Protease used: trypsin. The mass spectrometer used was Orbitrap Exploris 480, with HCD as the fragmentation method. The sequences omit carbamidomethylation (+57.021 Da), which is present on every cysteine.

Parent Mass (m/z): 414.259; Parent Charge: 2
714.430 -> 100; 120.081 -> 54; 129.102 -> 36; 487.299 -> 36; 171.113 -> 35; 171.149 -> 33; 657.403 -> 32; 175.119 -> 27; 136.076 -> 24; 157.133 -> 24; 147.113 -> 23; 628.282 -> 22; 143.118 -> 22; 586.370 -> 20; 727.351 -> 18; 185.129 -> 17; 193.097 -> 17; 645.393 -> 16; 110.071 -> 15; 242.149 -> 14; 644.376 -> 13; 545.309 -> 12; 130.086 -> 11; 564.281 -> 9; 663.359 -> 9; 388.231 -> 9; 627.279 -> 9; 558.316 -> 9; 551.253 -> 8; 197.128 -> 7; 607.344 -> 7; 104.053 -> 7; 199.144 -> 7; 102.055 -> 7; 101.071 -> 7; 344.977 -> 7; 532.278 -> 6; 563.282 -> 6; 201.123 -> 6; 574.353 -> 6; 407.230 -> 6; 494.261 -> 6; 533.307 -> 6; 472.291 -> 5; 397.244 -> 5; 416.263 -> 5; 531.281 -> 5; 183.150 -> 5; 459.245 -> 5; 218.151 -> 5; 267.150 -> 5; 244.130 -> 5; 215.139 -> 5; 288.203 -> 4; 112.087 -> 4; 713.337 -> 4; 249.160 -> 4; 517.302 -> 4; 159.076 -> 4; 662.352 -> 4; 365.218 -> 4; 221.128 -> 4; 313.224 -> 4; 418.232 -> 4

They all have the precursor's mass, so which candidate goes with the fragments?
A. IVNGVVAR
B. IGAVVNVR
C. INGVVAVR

It's B: IGAVVNVR. b and y ions matched: 2 for A, 8 for B and 2 for C.

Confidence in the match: 0.99
Ions assigned: 112.087 is imm R-NH3, 143.118 is a2, 171.113 is b2, 175.119 is y1, 242.149 is b3, 388.231 is y3, 487.299 is y4, 586.370 is y5, 657.403 is y6, 714.430 is y7